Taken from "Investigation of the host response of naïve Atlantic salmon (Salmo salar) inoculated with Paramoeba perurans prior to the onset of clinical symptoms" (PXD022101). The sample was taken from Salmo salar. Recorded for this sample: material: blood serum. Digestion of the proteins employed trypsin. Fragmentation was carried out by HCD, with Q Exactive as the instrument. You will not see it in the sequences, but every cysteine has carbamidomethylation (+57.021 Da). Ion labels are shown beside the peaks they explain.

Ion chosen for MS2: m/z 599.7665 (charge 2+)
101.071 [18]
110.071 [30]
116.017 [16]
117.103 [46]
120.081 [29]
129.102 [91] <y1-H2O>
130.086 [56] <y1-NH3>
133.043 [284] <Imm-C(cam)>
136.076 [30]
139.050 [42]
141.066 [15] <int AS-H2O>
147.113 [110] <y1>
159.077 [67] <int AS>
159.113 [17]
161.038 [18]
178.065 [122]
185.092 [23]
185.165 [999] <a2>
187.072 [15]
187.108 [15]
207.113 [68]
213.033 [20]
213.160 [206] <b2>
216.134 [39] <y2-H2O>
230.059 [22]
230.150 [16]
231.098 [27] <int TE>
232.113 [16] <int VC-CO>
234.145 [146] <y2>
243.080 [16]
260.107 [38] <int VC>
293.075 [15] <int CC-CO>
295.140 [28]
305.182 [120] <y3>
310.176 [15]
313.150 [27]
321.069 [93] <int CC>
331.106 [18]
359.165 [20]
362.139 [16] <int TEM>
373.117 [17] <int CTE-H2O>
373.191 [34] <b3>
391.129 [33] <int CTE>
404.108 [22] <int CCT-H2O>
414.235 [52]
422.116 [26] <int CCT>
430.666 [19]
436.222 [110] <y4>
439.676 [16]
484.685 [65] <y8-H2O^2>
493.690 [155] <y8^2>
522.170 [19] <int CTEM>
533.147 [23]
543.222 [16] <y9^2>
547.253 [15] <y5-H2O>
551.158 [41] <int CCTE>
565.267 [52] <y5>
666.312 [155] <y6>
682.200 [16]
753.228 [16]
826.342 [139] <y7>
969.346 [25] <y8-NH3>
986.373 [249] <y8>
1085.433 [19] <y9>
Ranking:
#1 LVCCTEMASK 0.99
Modified residues: only the fixed ones; Formula: C47H83N13O17S3; Explained intensity: 81%; Cleavages seen: 9 of 9; Peptide ends: one end was not made by the enzyme